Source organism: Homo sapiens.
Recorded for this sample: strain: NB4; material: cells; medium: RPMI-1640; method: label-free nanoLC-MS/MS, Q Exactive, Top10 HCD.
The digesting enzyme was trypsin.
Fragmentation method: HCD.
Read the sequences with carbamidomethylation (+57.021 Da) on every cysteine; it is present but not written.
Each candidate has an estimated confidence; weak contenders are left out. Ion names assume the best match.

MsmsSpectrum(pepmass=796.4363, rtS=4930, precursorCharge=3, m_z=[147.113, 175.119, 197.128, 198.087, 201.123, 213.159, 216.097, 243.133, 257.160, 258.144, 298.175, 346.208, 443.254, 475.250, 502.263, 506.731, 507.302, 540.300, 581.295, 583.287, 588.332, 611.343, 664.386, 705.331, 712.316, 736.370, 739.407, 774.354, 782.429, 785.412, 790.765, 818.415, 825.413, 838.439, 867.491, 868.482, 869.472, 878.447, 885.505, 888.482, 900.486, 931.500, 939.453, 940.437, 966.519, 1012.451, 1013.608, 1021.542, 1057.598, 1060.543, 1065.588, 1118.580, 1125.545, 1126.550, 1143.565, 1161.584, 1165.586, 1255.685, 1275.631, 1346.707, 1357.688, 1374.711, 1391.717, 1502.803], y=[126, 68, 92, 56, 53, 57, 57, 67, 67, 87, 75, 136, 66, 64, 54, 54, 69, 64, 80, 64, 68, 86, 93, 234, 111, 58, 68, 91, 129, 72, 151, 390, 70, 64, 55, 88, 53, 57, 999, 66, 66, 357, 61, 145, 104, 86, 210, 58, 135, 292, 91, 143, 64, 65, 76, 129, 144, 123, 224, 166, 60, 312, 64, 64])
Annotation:
y1	147.113
y3	346.208
y4	475.250
y5	588.332
y8	885.505
y8++	443.254
y9	1013.608
y9++	507.302
y12++	664.386
b5	705.331
b6	818.415
b7	931.500
b8	1060.543
b9	1161.584
b9++	581.295
b10	1275.631
b11	1374.711
b12	1502.803
b15++	900.486
b17++	1021.542
y2-H2O	257.160
y2-NH3	258.144
y8-H2O	867.491
y8-NH3	868.482
b9-H2O	1143.565
b11-NH3	1357.688
a11	1346.707
precursor-NH3+++	790.765
int(TN-H2O)	198.087
int(SI)	201.123
int(TN)	216.097
int(IE)	243.133
int(PSI)	298.175
int(PSILE)	540.300
int(PSILEA)	611.343
Ranking:
- (+43.01)-YNRLDIIETNVKPSILEAQK	confident
Matched intensity: 68%
Protein: Elongator complex protein 1 (ELP1, O95163)
Protein positions: 1099-1118
Species: Homo sapiens
Order not fixed by the main ion series: Y1-D5, P13-I15, A18-Q19